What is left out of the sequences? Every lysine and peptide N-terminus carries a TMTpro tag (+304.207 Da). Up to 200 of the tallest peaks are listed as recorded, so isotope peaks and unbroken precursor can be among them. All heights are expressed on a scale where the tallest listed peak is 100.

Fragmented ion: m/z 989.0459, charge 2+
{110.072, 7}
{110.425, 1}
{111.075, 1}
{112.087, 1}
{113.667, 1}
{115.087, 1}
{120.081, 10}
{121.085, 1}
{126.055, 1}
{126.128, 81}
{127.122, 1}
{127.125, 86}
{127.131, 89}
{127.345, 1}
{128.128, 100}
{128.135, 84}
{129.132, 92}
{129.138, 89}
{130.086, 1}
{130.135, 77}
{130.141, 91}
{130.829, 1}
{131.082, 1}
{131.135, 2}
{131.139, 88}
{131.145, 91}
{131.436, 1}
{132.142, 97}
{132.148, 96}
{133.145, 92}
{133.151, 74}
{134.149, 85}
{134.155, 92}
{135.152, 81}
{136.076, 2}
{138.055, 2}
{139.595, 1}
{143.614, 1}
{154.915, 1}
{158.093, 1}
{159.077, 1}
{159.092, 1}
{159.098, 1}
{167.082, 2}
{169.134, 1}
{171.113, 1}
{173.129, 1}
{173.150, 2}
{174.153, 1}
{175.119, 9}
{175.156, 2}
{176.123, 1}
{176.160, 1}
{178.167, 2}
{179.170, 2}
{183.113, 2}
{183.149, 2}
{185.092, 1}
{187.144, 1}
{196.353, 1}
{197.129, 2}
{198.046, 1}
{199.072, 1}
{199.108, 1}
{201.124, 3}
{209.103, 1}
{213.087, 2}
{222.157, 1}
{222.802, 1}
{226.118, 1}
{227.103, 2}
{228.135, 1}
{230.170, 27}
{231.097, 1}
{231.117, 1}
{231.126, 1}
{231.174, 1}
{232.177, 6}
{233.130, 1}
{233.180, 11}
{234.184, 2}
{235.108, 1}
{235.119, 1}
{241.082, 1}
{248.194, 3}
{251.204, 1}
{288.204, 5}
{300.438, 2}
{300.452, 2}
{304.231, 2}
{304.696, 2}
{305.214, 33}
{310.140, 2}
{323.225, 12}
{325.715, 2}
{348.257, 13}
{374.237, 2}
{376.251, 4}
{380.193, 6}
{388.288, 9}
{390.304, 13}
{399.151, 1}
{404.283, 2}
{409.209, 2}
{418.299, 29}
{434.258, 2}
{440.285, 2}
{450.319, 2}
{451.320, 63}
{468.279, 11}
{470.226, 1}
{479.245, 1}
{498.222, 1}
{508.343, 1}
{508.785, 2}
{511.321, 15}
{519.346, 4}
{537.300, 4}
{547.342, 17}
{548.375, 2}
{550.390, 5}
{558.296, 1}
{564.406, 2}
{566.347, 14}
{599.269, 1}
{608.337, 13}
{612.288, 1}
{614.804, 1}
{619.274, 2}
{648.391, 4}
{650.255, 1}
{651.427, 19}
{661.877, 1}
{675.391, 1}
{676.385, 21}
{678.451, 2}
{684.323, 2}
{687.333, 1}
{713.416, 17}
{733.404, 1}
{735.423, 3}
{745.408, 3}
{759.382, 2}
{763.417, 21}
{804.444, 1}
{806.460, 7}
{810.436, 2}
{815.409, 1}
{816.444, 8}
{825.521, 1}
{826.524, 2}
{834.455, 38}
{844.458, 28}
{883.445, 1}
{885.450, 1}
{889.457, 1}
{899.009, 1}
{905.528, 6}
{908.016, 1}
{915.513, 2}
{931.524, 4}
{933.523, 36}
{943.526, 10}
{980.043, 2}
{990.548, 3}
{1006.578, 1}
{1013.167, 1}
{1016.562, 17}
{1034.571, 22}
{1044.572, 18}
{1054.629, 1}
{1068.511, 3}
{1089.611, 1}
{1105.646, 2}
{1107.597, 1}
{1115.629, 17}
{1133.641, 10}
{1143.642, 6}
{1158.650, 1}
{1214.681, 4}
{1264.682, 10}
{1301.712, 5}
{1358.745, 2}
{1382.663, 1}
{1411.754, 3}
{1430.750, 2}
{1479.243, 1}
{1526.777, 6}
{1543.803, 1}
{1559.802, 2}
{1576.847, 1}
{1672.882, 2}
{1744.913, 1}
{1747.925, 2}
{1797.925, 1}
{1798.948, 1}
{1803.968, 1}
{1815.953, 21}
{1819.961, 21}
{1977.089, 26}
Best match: LEESAVTVMFDK (0.99)
Intensity explained: 85% | Bonds covered: 11 of 11 | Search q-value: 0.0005 | Protein match: Methionine adenosyltransferase 2 subunit beta (MAT2B, Q9NZL9) | Residues: 192-203 | Species: Homo sapiens | Residues whose order the peaks leave open: none
Peaks accounted for: 451.320 y1, 566.347 y2, 713.416 y3, 844.458 y4, 943.526 y5, 1044.572 y6, 1143.642 y7, 1214.681 y8, 1301.712 y9, 1430.750 y10, 1559.802 y11, 418.299 b1, 547.342 b2, 676.385 b3, 763.417 b4, 834.455 b5, 933.523 b6, 1034.571 b7, 1133.641 b8, 1264.682 b9, 1411.754 b10, 1526.777 b11, 745.408 b4-18, 816.444 b5-18, 915.513 b6-18, 1016.562 b7-18, 1115.629 b8-18, 390.304 a1, 519.346 a2, 648.391 a3, 735.423 a4, 806.460 a5, 905.528 a6, 1006.578 a7, 1105.646 a8, 980.043 parent-18^2, 1977.089 parent, 131.082 SA-28 internal, 159.077 SA internal, 171.113 AV internal, 173.129 VT-28 internal, 183.113 VT-18 internal, 201.124 VT internal, 231.117 VM internal, 120.081 immonium F, 305.214 tag ion, 126.128 tag reporter, 127.122 tag reporter, 127.125 tag reporter, 127.131 tag reporter, 128.128 tag reporter, 128.135 tag reporter, 129.132 tag reporter, 129.138 tag reporter, 130.135 tag reporter, 130.141 tag reporter, 131.135 tag reporter, 131.139 tag reporter, 131.145 tag reporter, 132.142 tag reporter, 132.148 tag reporter, 133.145 tag reporter, 133.151 tag reporter, 134.149 tag reporter, 134.155 tag reporter, 135.152 tag reporter, 121.085 immonium F M+1

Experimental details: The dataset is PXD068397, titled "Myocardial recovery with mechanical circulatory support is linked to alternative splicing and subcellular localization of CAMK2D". Organism(s): Homo sapiens. The protein sample was treated with trypsin for digestion. Data acquired on Q Exactive HF-X. Charge deconvolution was applied to those fragments whose charge was readable.